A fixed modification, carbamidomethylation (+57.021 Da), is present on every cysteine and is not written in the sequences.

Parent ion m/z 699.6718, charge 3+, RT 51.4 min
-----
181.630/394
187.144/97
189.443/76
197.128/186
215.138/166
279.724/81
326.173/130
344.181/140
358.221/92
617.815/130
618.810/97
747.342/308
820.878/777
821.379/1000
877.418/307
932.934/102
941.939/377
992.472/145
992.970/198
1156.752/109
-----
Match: LTEIFGSDWCRDEIISR
Match confidence: 0.90
Modifications: only the fixed ones; Elemental formula: C91H141N25O30S; Monoisotopic mass: 2095.9997 Da; Error: -2.9 ppm; Intensity explained: 80%; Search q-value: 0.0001; Residues the ladder does not order: G6-R17
Annotation:
187.144  a2
197.128  b2-H2O
215.138  b2
326.173  b3-H2O
344.181  b3
747.342  y12 2+
820.878  y13 2+
821.379  y13 2+ isotope
877.418  y14 2+
932.934  y15-H2O 2+
941.939  y15 2+
992.472  y16 2+
992.970  y16 2+ isotope

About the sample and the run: The specimen is from Saccharomyces cerevisiae. Sample conditions: strain: BY4741; material: isolated vacuoles; genotype: vps35 deletion; time: stationary phase. The digestion used trypsin. The fragmentation method was HCD, and the measurements were made on Orbitrap Eclipse.